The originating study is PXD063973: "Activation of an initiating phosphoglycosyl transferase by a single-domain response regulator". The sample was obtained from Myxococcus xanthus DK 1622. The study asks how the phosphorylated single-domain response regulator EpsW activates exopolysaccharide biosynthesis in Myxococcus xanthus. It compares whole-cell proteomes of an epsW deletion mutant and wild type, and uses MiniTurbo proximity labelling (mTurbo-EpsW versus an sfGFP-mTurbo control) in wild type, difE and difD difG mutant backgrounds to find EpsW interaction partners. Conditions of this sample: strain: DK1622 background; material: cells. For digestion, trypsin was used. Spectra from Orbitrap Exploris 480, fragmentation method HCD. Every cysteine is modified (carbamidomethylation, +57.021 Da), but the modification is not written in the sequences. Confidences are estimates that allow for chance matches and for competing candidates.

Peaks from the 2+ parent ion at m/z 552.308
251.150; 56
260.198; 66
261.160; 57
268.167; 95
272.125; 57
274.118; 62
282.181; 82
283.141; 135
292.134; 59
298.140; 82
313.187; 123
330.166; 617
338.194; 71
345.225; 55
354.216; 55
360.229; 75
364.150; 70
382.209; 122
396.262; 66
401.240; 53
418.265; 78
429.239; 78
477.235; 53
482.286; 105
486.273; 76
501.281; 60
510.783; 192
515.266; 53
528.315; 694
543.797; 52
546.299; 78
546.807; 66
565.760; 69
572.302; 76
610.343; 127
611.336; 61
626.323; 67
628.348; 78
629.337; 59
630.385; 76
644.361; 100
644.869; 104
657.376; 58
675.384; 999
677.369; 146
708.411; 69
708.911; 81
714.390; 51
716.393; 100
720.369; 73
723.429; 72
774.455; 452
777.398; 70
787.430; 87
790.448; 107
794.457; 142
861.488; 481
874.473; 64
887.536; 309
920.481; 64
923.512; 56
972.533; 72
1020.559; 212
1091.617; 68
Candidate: SELVFPANVK
Estimated confidence: firm, 99%
Mods: none; Bonds covered: 5 of 9; Taxon: Myxococcus xanthus; Residues the ladder does not order: S1-E2, P6-A7, N8-K10
Marked peaks:
251.150; 56 = unknown
260.198; 66 = unknown
261.160; 57 = unknown
268.167; 95 = unknown
272.125; 57 = unknown
274.118; 62 = unknown
282.181; 82 = unknown
283.141; 135 = PAN internal
292.134; 59 = unknown
298.140; 82 = unknown
313.187; 123 = unknown
330.166; 617 = b3
338.194; 71 = y6^2
345.225; 55 = unknown
354.216; 55 = unknown
360.229; 75 = y3
364.150; 70 = unknown
382.209; 122 = PANV internal
396.262; 66 = unknown
401.240; 53 = a4
418.265; 78 = unknown
429.239; 78 = b4
477.235; 53 = unknown
482.286; 105 = unknown
486.273; 76 = unknown
501.281; 60 = unknown
510.783; 192 = unknown
515.266; 53 = unknown
528.315; 694 = y5
543.797; 52 = precursor-17^2
546.299; 78 = unknown
546.807; 66 = unknown
565.760; 69 = unknown
572.302; 76 = unknown
610.343; 127 = unknown
611.336; 61 = unknown
626.323; 67 = unknown
628.348; 78 = unknown
629.337; 59 = unknown
630.385; 76 = unknown
644.361; 100 = unknown
644.869; 104 = unknown
657.376; 58 = unknown
675.384; 999 = y6
677.369; 146 = unknown
708.411; 69 = unknown
708.911; 81 = unknown
714.390; 51 = unknown
716.393; 100 = unknown
720.369; 73 = unknown
723.429; 72 = unknown
774.455; 452 = y7
777.398; 70 = unknown
787.430; 87 = unknown
790.448; 107 = unknown
794.457; 142 = unknown
861.488; 481 = unknown
874.473; 64 = unknown
887.536; 309 = y8
920.481; 64 = unknown
923.512; 56 = unknown
972.533; 72 = unknown
1020.559; 212 = unknown
1091.617; 68 = unknown